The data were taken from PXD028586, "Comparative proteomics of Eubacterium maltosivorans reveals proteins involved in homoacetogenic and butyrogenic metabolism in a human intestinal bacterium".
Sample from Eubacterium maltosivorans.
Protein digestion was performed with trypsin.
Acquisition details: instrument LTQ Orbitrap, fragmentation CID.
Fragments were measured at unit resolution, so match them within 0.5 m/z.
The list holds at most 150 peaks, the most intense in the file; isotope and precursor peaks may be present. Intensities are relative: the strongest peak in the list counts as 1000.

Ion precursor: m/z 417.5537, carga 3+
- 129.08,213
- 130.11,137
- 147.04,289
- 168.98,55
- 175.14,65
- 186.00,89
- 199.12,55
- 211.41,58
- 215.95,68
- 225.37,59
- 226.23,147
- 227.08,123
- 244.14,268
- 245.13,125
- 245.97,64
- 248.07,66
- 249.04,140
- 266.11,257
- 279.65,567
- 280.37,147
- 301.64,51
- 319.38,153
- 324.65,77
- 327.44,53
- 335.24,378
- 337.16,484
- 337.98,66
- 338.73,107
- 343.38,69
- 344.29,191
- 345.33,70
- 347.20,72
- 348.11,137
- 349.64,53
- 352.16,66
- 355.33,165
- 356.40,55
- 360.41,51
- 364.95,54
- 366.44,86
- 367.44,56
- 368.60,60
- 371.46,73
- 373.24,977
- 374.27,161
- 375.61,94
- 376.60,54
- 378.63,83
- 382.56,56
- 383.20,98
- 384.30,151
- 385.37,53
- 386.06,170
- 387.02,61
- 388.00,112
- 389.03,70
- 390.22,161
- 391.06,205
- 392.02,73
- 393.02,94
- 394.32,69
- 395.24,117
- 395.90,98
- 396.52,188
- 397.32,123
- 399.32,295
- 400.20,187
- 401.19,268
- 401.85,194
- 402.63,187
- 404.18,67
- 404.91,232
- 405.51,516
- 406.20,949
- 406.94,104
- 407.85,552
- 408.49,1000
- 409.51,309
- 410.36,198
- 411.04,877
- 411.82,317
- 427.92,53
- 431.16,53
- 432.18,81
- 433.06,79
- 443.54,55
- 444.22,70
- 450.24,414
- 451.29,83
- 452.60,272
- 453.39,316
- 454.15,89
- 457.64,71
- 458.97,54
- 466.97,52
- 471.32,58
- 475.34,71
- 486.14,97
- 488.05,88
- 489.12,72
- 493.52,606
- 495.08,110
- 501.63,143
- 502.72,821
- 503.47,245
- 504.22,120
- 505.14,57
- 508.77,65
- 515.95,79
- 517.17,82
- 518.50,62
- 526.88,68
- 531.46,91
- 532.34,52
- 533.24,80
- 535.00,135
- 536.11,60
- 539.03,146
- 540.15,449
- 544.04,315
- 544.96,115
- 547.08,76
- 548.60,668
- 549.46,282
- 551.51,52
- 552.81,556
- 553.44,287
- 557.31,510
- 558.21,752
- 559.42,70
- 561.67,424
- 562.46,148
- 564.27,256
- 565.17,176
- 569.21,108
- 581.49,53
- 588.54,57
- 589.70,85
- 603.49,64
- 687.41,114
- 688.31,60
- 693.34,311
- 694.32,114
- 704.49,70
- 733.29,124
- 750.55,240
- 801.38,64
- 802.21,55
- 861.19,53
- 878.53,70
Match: HQALNEGKPEK
Est. probability: 98%
Alternatives: none
Mods: none | Formula: C53H87N17O18 | Error: -1.8 ppm | Cleavages seen: 9 of 10 | Protein: Elongation factor Ts (tsf, A0A2A5TA19) | Position in protein: 126-136 | Neutral mass: 1249.639 Da | Stretches of unproven order: P9-E10
Annotation:
* 129.08 = y1-H2O
* 147.04 = y1
* 248.07 = b2-H2O
* 266.11 = b2
* 279.65 = y5^2+
* 337.16 = b3
* 344.29 = y6^2+
* 347.20 = b6^2+
* 373.24 = y3
* 374.27 = y3 iso1
* 375.61 = b7^2+
* 401.19 = y7^2+
* 432.18 = b4-H2O
* 450.24 = b4
* 451.29 = b4 iso1
* 493.52 = y9^2+
* 552.81 = b10^2+
* 557.31 = y10^2+
* 558.21 = y5
* 564.27 = b5
* 687.41 = y6
* 688.31 = y6 iso1
* 693.34 = b6
* 694.32 = b6 iso1
* 801.38 = y7
* 878.53 = b8